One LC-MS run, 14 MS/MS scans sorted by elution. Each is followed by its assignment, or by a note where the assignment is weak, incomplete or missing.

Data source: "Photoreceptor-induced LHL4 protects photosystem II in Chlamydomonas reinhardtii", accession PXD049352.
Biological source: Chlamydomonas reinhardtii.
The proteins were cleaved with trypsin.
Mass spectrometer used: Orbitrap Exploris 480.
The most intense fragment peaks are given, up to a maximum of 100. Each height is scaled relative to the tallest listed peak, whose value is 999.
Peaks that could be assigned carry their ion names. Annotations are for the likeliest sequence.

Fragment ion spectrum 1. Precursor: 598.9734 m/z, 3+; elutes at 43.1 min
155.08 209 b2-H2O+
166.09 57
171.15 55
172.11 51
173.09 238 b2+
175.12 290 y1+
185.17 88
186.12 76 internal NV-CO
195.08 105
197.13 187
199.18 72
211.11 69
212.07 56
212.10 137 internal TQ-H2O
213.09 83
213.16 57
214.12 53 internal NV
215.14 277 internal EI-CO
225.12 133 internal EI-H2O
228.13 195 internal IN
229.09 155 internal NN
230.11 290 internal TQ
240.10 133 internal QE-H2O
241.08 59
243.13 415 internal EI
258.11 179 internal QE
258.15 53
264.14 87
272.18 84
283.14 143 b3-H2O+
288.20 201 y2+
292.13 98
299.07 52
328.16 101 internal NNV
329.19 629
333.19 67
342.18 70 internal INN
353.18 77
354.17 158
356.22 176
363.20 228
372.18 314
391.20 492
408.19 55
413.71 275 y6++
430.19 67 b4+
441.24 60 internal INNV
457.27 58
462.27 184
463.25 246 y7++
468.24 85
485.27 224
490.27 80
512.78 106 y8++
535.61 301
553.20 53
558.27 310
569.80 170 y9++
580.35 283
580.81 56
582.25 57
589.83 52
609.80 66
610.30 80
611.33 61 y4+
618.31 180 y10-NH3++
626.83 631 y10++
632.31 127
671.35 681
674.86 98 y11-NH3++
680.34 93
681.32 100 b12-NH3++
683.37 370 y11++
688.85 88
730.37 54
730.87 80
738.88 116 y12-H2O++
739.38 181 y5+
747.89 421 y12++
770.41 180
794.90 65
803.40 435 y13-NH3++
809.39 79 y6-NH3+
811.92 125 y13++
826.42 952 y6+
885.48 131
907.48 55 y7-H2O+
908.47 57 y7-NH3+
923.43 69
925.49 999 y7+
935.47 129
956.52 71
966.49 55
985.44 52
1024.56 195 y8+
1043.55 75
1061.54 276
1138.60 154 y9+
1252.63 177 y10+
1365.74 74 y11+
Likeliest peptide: ATQEINNVVSQH[+57.0215]ELR
Probability correct: 55%
Runners-up: ATQEINNVVSQHE[+57.0215]LR 15%
These differ only in where the modification sits.

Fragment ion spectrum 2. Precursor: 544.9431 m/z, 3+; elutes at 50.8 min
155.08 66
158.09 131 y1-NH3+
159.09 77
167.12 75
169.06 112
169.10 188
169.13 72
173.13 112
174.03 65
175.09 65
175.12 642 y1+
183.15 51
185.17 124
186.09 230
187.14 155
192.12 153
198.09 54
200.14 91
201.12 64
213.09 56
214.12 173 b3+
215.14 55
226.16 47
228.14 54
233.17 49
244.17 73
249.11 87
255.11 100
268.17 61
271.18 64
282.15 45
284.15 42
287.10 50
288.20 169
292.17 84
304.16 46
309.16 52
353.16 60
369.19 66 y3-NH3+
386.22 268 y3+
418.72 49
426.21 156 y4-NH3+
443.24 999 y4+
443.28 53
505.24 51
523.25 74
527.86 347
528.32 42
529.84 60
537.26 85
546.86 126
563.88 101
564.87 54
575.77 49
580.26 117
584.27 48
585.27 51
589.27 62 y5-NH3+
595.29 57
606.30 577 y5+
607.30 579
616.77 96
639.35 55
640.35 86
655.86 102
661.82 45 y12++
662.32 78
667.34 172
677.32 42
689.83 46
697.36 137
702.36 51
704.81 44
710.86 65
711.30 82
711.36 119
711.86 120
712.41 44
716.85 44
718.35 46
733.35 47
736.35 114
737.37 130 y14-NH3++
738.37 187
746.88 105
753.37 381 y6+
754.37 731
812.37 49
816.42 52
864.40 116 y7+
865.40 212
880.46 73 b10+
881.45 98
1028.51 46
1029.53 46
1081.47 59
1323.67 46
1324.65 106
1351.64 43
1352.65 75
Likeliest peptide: AAAPKSSGVE[-18.0106]FYGPNR
Probability correct: 40%
Runners-up: AAAPKS[-18.0106]SGVEFYGPNR 20%; AAAPKSS[-18.0106]GVEFYGPNR 20%
These differ only in where the modification sits.

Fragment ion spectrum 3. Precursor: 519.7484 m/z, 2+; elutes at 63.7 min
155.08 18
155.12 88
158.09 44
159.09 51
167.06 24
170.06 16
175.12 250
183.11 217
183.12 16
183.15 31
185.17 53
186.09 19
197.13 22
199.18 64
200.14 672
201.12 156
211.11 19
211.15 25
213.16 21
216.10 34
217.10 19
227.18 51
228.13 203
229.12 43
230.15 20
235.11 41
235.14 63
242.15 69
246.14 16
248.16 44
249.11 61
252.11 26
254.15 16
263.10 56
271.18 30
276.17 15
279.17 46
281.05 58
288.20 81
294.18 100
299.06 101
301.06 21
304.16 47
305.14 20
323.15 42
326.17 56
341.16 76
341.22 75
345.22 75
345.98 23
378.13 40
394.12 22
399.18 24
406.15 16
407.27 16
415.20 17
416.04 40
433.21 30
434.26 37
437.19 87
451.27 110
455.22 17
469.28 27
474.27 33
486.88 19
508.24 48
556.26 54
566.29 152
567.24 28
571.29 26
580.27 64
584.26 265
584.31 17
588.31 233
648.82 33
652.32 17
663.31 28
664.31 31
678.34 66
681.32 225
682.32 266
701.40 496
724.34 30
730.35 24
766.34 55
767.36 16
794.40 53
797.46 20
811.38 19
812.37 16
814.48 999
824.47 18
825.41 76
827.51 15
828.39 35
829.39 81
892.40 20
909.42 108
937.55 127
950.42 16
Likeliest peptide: not identified

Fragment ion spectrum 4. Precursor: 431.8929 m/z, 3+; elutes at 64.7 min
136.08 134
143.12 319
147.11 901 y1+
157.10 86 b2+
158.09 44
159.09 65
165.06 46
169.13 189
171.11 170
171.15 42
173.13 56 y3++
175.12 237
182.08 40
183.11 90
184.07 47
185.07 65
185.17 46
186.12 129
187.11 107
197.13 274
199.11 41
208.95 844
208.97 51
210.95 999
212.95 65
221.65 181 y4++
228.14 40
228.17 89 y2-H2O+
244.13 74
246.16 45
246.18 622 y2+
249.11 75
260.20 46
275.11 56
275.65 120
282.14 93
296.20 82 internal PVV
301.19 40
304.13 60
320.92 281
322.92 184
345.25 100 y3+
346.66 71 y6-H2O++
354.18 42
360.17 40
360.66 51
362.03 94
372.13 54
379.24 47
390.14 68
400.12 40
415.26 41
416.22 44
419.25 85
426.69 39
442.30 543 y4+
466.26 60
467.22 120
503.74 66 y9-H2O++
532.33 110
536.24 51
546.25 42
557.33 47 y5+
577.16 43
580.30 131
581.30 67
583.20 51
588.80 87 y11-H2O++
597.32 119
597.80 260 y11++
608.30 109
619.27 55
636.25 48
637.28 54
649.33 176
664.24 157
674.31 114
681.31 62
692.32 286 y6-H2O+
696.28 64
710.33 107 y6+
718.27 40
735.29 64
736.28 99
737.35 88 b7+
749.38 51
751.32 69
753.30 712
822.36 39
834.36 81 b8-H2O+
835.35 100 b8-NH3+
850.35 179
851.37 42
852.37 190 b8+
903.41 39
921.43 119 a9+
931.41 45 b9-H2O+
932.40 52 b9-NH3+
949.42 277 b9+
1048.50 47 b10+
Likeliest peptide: VGLNSIEDPVVK, carrying an aluminium ion in place of three protons (+23.958 Da) at an undetermined site
Probability correct: 90%
Protein's organism: Chlamydomonas reinhardtii

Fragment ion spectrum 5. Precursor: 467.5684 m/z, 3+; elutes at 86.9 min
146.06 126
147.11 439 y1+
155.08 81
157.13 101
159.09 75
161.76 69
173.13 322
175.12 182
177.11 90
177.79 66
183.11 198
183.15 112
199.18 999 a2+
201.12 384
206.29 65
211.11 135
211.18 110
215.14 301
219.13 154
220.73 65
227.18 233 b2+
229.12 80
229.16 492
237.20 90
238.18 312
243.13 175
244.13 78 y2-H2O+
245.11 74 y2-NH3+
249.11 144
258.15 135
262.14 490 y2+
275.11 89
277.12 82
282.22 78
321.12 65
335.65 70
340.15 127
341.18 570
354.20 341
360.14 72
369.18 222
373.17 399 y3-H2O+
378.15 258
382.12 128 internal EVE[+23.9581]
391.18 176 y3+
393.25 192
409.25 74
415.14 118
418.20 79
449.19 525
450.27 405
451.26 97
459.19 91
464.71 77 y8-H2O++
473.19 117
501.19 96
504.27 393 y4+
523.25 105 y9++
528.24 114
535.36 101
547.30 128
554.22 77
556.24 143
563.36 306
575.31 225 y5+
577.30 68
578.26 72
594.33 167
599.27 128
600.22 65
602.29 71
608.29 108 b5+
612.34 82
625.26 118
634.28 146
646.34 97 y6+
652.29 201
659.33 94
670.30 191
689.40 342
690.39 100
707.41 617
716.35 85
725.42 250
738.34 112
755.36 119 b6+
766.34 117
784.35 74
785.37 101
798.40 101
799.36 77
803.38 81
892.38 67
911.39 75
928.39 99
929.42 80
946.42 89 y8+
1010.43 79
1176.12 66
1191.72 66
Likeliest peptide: LLEVEFAALEDK, carrying an aluminium ion in place of three protons (+23.958 Da) at an undetermined site
Probability correct: 90%

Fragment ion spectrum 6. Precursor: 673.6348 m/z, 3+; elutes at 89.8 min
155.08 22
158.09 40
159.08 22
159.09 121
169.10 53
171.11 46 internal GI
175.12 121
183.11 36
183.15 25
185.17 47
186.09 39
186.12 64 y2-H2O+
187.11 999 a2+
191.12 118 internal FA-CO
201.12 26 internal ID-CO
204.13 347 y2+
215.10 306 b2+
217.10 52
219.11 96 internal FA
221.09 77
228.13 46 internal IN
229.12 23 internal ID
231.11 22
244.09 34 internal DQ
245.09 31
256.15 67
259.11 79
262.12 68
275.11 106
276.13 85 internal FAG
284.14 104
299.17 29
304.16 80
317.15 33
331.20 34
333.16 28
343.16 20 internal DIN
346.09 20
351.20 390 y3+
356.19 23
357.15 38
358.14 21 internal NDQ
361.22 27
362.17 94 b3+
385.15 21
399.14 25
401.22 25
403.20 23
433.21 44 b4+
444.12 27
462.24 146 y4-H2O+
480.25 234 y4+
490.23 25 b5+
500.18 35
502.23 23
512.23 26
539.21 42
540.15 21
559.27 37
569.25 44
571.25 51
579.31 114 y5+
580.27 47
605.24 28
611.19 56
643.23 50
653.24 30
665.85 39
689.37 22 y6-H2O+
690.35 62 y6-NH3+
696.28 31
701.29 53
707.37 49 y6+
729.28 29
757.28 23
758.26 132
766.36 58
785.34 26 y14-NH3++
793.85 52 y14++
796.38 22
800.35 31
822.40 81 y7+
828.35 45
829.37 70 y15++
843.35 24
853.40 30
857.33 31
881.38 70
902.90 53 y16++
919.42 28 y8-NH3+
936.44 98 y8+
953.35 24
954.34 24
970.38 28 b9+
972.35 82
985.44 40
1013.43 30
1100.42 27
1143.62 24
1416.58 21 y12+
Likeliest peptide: DVFAGIDDDINDQVEFGK and a sodium ion in place of a proton (+21.982 Da), position not fixed by the fragments
Probability correct: 90%
Protein's organism: Chlamydomonas reinhardtii

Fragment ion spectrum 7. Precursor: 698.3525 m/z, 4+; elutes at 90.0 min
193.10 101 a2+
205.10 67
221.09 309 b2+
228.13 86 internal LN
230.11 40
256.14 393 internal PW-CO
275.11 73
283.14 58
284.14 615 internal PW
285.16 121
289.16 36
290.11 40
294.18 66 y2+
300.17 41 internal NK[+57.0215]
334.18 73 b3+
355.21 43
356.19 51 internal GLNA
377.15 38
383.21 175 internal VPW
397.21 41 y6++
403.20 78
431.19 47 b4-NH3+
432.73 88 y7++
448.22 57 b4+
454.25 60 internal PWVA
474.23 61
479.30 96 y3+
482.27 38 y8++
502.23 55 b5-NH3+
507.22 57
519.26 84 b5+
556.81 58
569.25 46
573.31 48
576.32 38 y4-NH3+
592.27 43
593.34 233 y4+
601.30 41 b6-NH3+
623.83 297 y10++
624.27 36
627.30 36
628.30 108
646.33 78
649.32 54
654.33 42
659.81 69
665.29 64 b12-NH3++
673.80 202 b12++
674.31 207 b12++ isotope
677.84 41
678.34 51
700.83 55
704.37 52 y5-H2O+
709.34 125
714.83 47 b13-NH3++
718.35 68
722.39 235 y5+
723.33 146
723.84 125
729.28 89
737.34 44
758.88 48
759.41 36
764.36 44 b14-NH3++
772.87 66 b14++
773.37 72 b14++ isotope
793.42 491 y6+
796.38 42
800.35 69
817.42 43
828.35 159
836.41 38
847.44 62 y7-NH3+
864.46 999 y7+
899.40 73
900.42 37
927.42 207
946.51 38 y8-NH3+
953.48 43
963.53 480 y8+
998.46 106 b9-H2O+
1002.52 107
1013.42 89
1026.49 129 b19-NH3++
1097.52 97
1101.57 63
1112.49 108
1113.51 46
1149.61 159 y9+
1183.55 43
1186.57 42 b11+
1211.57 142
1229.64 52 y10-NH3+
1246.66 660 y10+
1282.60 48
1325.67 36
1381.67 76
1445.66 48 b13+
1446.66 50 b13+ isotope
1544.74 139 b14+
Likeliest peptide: YGLNAVC[+57.0215]THLGC[+57.0215]VVPWVAAENK[+57.0215]FK
Probability correct: 90%
Matched intensity: 67% | Protein's organism: Chlamydomonas reinhardtii | Stretches of unproven order: Y1-G2, V6-G11, F23-K24

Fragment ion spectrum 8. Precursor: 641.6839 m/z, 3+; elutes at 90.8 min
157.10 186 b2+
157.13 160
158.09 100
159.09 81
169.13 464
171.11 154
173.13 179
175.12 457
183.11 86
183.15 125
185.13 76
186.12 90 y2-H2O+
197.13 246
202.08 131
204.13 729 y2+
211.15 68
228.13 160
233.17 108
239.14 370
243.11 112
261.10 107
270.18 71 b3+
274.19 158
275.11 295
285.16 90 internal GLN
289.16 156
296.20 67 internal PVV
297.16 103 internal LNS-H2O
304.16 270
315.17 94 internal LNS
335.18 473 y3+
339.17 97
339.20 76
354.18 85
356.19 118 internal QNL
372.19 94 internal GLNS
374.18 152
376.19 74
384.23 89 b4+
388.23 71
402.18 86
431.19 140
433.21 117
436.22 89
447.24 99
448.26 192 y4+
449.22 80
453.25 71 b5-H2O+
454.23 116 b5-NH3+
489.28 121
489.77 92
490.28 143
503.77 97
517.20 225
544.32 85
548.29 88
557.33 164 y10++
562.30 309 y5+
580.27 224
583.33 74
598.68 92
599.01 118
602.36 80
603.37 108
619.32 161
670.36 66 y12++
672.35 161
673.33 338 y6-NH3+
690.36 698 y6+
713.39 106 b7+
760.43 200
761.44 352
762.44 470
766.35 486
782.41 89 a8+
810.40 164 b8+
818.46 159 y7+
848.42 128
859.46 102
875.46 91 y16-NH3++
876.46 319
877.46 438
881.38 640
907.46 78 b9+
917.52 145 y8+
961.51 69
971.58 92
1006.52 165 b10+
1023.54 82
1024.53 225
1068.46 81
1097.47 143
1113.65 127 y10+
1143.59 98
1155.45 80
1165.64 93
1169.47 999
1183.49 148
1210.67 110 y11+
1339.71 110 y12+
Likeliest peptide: VGLNSIED[-18.0106]PVVKQNLMGK
Probability correct: 80%
Runners-up: VGLNSIE[-18.0106]DPVVKQNLMGK 10%
These differ only in where the modification sits.
Protein's organism: Chlamydomonas reinhardtii

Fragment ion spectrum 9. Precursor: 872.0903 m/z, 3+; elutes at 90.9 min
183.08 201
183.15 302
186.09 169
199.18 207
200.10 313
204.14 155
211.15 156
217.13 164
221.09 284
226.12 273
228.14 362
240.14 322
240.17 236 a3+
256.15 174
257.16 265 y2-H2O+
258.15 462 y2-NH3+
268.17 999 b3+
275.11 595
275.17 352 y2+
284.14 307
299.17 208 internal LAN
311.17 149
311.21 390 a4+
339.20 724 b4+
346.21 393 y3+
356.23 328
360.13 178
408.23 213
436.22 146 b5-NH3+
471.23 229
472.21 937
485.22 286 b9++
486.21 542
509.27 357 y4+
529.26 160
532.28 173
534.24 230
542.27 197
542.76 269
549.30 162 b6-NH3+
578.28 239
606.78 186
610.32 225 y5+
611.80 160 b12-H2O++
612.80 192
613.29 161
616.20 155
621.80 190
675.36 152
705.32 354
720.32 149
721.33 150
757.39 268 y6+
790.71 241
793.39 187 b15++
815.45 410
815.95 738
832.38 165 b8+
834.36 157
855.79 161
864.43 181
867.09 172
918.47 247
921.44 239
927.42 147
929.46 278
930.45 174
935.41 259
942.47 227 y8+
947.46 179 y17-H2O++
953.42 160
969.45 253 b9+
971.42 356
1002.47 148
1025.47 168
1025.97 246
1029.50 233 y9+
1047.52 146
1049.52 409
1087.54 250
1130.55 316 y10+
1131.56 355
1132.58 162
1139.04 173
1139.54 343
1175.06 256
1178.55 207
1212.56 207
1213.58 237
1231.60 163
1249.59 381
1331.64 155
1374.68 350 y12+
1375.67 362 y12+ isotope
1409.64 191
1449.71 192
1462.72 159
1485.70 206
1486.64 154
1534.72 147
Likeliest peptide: GPLANLDEHLASPFTSNAFTYAQK with a sodium ion in place of a proton (+21.982 Da); the site is not settled
Probability correct: 90%
Protein's organism: Chlamydomonas reinhardtii

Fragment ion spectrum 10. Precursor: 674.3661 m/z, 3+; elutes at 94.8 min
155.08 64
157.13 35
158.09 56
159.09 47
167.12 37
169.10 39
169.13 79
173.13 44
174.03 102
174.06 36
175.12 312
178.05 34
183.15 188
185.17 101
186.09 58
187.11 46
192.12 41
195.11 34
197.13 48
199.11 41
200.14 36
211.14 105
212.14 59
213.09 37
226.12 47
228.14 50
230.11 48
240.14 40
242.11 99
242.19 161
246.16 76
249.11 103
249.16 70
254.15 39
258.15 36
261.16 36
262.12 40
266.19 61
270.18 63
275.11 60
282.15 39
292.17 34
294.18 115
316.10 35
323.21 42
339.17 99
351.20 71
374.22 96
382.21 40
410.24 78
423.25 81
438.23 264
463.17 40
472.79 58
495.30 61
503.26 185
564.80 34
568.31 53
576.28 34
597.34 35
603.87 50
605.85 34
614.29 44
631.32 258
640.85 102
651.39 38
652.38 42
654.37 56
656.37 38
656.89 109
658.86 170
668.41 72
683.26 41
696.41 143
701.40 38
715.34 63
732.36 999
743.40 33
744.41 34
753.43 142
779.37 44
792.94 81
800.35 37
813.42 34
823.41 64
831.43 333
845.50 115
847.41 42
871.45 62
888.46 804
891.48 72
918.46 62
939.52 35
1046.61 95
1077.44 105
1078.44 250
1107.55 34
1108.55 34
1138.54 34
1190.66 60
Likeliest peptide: no confident match

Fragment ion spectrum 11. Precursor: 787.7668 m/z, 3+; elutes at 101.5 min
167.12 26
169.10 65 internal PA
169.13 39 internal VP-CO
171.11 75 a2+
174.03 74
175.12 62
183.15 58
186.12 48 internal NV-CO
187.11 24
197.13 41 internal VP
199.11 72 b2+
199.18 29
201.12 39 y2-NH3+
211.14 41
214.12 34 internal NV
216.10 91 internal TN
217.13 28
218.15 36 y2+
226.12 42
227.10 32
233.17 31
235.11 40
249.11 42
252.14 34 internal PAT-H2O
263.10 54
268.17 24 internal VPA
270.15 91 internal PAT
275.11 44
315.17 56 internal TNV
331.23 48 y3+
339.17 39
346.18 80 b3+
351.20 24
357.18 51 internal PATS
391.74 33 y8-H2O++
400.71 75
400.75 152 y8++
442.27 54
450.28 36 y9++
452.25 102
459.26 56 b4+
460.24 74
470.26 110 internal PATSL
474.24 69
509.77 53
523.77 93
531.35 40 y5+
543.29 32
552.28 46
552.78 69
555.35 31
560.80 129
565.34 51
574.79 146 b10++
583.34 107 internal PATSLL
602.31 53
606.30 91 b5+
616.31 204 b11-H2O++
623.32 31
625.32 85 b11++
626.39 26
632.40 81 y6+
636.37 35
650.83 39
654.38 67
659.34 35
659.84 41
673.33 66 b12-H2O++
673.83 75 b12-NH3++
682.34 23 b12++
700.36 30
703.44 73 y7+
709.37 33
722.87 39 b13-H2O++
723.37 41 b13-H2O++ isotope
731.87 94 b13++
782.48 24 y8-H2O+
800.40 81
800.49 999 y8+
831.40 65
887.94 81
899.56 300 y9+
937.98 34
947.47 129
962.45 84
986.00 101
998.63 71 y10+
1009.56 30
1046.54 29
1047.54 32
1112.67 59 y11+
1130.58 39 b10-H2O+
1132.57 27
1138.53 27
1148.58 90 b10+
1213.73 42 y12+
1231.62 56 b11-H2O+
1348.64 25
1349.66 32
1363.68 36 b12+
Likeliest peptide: TPFIM[+15.9949]KFVGE[-18.0106]TNVVPATSLLAK
Probability correct: 85%
Matched intensity: 61% | Stretches of unproven order: T1-P2, K6-E10, S18-L19, A21-K22

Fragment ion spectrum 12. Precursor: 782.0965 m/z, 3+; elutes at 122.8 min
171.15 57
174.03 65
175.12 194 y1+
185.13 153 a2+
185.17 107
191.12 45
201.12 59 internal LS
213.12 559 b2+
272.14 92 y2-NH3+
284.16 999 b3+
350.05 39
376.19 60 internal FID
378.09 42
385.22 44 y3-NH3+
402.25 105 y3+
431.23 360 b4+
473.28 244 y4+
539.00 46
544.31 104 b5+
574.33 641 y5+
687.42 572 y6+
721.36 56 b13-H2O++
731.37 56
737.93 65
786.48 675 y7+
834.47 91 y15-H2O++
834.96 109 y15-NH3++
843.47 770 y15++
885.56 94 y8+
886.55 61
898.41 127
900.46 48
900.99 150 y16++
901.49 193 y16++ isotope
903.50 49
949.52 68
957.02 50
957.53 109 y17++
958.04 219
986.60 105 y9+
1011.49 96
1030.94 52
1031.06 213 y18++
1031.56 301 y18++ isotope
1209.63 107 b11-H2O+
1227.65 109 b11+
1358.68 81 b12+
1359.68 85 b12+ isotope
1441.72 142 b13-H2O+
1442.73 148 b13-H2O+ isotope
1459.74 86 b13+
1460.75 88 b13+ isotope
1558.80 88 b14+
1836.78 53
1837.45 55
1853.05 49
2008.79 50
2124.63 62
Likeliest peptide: [+27.9949]-ALAFIDPDRLSMTVVLTALNR
Probability correct: 85%
Matched intensity: 84% | Protein's organism: Chlamydomonas reinhardtii | Stretches of unproven order: A1-L2, P7-S11, L19-N20

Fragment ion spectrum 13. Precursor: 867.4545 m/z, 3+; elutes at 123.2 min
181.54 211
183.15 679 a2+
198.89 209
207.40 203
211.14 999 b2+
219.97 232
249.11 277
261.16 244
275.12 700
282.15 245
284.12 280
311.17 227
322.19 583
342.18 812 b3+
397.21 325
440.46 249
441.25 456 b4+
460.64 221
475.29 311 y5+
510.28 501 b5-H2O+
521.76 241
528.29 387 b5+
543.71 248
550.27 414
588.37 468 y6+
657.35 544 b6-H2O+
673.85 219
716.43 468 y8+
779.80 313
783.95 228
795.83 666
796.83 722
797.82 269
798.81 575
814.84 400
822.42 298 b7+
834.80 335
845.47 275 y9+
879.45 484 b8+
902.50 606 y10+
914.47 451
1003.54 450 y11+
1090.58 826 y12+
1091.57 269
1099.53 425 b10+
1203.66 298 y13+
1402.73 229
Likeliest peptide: [+26.0157]-LAMVSFFGYGVQALSTGEGALGSLAK
Probability correct: 90%
Matched intensity: 49% | Protein's organism: Chlamydomonas reinhardtii | Stretches of unproven order: L1-A2, Y9-G10, V11-A13, G19-A20, G22-K26

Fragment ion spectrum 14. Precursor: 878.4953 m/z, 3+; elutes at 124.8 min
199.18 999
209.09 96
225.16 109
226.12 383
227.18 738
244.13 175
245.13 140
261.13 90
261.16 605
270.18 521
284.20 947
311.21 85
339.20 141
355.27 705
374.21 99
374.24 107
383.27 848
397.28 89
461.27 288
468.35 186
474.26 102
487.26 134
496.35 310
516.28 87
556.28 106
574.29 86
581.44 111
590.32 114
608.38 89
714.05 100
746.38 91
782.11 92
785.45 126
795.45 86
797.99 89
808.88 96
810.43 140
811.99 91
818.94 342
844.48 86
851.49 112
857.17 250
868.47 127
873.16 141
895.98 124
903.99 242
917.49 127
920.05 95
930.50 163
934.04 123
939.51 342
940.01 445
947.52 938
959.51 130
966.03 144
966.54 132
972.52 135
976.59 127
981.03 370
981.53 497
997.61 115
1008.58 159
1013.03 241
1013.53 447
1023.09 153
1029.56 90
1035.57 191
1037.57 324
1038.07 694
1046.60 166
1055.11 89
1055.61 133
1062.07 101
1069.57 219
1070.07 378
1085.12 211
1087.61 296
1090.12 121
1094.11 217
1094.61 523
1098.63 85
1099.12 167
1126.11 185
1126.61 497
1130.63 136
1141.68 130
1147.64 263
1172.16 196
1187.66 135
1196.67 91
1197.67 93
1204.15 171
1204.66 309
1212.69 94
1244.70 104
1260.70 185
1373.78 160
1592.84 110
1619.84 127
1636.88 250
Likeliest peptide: none found